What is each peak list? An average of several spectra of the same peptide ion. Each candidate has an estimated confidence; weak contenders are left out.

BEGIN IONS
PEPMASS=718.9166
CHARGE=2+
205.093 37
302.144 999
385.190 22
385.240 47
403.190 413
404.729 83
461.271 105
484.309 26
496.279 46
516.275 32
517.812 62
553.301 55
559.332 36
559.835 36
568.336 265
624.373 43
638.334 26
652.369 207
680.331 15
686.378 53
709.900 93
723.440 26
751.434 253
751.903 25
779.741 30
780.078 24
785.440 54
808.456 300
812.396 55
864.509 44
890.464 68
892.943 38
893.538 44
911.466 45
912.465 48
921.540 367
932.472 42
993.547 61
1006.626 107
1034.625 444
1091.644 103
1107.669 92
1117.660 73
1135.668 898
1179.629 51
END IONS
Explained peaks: 205.09 -> y1, 302.14 -> y2, 385.24 -> int GLIT, 403.19 -> y3, 404.73 -> b8 2+, 461.27 -> b9 2+, 496.28 -> b4, 516.28 -> y4, 517.81 -> b10 2+, 553.30 -> b5, 559.33 -> b11-H2O 2+, 559.84 -> b11-H2O 2+ isotope, 568.34 -> b11 2+, 624.37 -> a6, 652.37 -> b6, 686.38 -> y6, 709.90 -> prec-H2O 2+, 723.44 -> a7, 751.43 -> b7, 785.44 -> y7, 808.46 -> b8, 893.54 -> a9, 921.54 -> b9, 1006.63 -> a10, 1034.63 -> b10, 1107.67 -> a11, 1117.66 -> b11-H2O, 1135.67 -> b11
Best match: REPIGVVGLITPW - confident
Modified residues: none
Chemical formula: C68H109N17O17
Share of listed intensity explained: 88%
Bond coverage: 9 of 12

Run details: The sample was sourced from Zea mays. Peptide fragmentation: CID.